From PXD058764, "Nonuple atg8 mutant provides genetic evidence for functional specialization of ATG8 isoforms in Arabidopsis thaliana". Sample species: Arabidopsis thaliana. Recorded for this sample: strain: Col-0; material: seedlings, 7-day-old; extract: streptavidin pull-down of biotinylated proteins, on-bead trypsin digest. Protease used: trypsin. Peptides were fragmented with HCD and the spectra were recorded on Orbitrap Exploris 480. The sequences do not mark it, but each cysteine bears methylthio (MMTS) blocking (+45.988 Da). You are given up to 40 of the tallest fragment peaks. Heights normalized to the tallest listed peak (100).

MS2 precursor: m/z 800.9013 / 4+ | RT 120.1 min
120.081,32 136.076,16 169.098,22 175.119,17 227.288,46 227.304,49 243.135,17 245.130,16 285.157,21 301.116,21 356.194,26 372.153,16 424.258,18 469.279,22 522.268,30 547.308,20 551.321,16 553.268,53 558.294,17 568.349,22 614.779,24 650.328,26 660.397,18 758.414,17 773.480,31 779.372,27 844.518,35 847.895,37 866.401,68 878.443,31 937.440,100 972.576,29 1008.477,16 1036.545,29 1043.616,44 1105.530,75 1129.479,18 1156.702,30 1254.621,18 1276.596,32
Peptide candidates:
- LGNALVQDPQMSPFLEALGNPAASEQFAER (0.99)
Theoretical neutral mass: 3199.5608 Da
Explained intensity: 58%
Cleavages seen: 15 of 29
Fragment annotation:
- y8, 937.440
- y10, 1105.530
- y7, 866.401
- y10²⁺, 553.268
- imm(F), 120.081
- y12, 1276.596
- y4, 522.268
- b10, 1036.545
- y6, 779.372
- b4, 356.194
- y5, 650.328
- b6, 568.349
- b5, 469.279
- internal-PA, 169.098
- b3, 285.157
- b12, 1254.621
- y1, 175.119
- internal-PFLEA, 558.294
- internal-LE, 243.135
- internal-PF, 245.130
- y9, 1008.477
- b6-NH3, 551.321